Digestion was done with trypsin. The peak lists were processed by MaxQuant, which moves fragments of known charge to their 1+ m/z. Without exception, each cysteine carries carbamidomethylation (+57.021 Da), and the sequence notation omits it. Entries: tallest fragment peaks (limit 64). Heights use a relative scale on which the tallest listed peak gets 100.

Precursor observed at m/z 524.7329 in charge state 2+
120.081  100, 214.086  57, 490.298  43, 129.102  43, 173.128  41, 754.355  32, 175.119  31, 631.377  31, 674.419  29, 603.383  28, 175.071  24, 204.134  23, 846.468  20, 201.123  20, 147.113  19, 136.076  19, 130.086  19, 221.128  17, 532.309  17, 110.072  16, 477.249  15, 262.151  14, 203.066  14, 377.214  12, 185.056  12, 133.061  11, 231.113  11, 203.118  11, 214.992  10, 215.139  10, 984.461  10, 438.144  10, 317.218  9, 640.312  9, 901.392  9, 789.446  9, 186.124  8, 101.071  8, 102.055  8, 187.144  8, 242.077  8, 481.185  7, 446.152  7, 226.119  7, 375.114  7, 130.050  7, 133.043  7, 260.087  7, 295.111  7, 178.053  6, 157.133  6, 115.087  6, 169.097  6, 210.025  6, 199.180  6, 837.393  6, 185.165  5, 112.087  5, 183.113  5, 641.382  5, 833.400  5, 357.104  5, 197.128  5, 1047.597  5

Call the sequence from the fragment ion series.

Taking the precursor at m/z 524.7329 with its charge of 2+, we get a neutral mass of 1047.451 Da.

The y series is read from the C-terminus and starts from water plus a proton (19.018):
y1 147.113: +128.095 = K
y2 204.134: +57.021 = G
y3 317.218: +113.084 = L/I
y4 477.249: +160.031 = C(+57.02)
y5 640.312: +163.063 = Y
y6 754.355: +114.043 = N
y7 901.392: +147.037 = M(+15.99)
Mass difference, last y ion to MH+: 147.07 = F

matched_peptide = FM[+15.9949]NYCLGK; calculated_mass = 1047.452 Da. Note that the steps do not separate L from I.

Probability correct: 99%
Labelled peaks: 147.11 [y1] | 204.13 [y2] | 317.22 [y3] | 477.25 [y4] | 640.31 [y5] | 754.36 [y6] | 901.39 [y7] | 295.11 [b2] | 129.10 [y1-H2O] | 130.09 [y1-NH3] | 186.12 [y2-H2O] | 837.39 [y7-CH4SO] | 231.11 [b2-CH4SO] | 438.14 [internal NYC] | 120.08 [immonium F] | 133.04 [immonium C(cam)] | 136.08 [immonium Y]